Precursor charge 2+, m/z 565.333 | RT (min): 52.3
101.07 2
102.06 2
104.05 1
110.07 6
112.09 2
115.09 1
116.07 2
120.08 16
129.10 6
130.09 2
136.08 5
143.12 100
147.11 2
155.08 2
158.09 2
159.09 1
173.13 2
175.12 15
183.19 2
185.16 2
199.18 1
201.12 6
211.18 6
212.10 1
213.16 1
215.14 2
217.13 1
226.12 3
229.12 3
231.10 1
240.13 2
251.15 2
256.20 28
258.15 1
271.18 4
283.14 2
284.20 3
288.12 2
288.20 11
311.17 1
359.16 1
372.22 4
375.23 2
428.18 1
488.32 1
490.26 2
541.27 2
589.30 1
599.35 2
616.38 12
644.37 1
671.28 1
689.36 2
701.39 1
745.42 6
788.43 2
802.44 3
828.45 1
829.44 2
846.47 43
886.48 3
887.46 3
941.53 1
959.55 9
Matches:
1. (cam)-IITEGASILR 85%
Chemical formula: C49H88N14O16
Calculated mass: 1128.6503 Da
Matched intensity: 72%
Bond coverage: 7 of 9
Protein's organism: Mus musculus
Ion assignments: y1 at 175.12, y2 at 288.20, y4 at 488.32, y6 at 616.38, y7 at 745.42, y8 at 846.47, y9 at 959.55, b2 at 284.20, y1-NH3 at 158.09, y2-NH3 at 271.18, y6-NH3 at 599.35, y8-H2O at 828.45, y8-NH3 at 829.44, y9-H2O at 941.53, a1 at 143.12, a2 at 256.20, int. SI-CO at 173.13, int. SI at 201.12, int. IT at 215.14, int. TE at 231.10, int. TEG at 288.12, int. TEGA at 359.16, imm E at 102.06, imm R-NH3 at 112.09

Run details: Sample: Mus musculus. Conditions of this sample: strain: C57BL/6J; material: hippocampus; time: 7 days after status epilepticus induction. The proteins had been digested by trypsin. Data were collected on Q Exactive.